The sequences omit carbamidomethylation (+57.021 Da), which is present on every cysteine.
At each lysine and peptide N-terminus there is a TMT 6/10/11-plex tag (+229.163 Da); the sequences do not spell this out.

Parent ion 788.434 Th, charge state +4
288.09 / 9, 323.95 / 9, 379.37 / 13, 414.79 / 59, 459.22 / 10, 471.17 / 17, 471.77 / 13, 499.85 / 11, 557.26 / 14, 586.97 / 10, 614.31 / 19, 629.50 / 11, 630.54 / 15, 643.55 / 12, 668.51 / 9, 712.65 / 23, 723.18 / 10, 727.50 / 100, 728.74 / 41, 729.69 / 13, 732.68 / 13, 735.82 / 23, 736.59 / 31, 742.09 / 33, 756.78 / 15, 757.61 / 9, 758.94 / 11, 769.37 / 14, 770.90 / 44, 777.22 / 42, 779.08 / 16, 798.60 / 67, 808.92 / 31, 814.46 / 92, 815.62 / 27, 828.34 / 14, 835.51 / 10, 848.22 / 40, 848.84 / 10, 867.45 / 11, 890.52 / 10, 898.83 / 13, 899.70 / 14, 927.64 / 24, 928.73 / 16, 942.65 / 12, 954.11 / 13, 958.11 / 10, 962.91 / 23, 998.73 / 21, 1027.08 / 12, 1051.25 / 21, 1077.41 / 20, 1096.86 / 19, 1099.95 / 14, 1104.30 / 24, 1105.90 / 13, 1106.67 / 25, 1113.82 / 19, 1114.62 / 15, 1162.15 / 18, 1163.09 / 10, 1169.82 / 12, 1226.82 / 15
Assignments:
| m/z | ion |
|---|---|
| 630.54 | y5+ |
| 727.50 | y6+ +P |
| 814.46 | y7+ +S |
| 927.64 | y8+ +L |
| 643.55 | y11++ +WTA |
| 1105.90 | y20++ |
| 1162.15 | y21++ +L |
| 629.50 | b4+ |
| 828.34 | b6+ +QA |
| 414.79 | b6++ |
| 1113.82 | b9+ +LGD |
| 1226.82 | b10+ +I |
| 742.09 | b12++ +QQ |
| 798.60 | b13++ +L |
| 848.22 | b14++ +V |
| 499.85 | y9++ or b8++ |
| 998.73 | y9+ or b8+ |
| 1077.41 | y19++ or b18++ |
| 815.62 | y7+ iso1 |
| 928.73 | y8+ iso1 |
| 1114.62 | b9+ iso1 |
Leading candidate: EAAQQALGDIQQLVGNWTALSPTQIIR
P(correct): 0.99
Monoisotopic mass: 3149.7036 Da | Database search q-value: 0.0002

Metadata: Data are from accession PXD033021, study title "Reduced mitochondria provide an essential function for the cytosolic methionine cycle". Sample origin: Paratrimastix pyriformis. Conditions of this sample: material: cells; tmt channels: differential centrifugation subcellular fractions (LOPIT). Digestion enzyme: trypsin. Spectra from Orbitrap Fusion, fragmentation method CID. Fragments were measured at unit resolution, so match them within 0.5 m/z.